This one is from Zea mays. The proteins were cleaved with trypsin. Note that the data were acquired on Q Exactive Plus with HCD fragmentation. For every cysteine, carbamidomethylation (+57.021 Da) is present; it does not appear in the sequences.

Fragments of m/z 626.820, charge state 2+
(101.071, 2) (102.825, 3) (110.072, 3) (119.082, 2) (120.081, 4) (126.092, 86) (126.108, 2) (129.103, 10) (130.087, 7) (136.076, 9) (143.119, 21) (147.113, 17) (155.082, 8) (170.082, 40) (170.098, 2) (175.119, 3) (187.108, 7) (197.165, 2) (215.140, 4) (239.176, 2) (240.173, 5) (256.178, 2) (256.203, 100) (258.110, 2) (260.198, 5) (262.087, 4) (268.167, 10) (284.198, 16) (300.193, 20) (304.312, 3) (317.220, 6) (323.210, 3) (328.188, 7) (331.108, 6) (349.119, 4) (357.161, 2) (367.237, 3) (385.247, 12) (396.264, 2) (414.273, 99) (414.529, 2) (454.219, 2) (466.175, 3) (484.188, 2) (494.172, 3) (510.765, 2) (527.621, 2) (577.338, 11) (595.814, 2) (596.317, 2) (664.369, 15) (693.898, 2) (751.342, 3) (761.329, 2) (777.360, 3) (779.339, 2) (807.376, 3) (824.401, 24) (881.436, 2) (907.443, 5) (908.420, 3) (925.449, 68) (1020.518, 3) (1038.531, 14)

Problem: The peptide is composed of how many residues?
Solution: It has 10 residues.

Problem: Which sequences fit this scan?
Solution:
#1 K(mal)LTCSYPGIK, 99%

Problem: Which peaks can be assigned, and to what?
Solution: y1-18 (129.103) | y1-17 (130.087) | imm Y (136.076) | y1 (147.113) | int PG (155.082) | a1 (187.108) | int LT (215.140) | y2 (260.198) | int TC (262.087) | int PGI (268.167) | a2 (300.193) | y3 (317.220) | b2 (328.188) | int TCS-18 (331.108) | int TCS (349.119) | y4-18 (396.264) | y4 (414.273) | y8-18^2 (454.219) | y9-18^2 (510.765) | y5 (577.338) | y6 (664.369) | y7-17 (807.376) | y7 (824.401) | y8-18 (907.443) | y8-17 (908.420) | y8 (925.449) | y9-18 (1020.518) | y9 (1038.531)

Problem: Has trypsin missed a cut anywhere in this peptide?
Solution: No missed sites.

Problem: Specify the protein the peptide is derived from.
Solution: Phosphoribulokinase (KPPR_1, A0A8J8XAB9), residues 311 to 320; the same sequence is also encoded elsewhere (other genes: 4).